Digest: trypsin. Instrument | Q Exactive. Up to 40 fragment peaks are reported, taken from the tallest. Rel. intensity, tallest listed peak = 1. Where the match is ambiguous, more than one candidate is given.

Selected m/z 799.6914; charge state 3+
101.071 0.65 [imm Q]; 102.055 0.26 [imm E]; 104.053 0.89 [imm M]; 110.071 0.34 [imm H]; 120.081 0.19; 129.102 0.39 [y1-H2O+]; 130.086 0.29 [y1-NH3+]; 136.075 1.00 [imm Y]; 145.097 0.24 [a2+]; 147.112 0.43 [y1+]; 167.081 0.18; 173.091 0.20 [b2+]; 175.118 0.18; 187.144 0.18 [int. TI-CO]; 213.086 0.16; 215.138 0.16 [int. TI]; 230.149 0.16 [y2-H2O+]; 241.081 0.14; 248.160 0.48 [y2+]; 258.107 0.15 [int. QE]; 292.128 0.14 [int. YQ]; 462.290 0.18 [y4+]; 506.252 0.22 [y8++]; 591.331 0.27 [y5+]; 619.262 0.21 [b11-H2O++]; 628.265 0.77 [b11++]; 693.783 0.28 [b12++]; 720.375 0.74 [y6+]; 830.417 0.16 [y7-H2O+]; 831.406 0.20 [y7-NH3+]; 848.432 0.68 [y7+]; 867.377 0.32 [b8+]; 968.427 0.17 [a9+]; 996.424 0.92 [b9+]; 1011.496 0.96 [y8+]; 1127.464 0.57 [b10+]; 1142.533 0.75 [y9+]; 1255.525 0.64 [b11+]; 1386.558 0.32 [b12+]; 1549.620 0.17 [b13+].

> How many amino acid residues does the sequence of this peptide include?
It contains 20 residues.

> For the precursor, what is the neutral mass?
Mass (neutral) 2396.052 Da, computed as (m/z − 1.00728) × 3.

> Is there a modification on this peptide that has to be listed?
No, nothing to report.

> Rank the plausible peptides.
ATIAEHEDEMQMYQEETITK (0.99)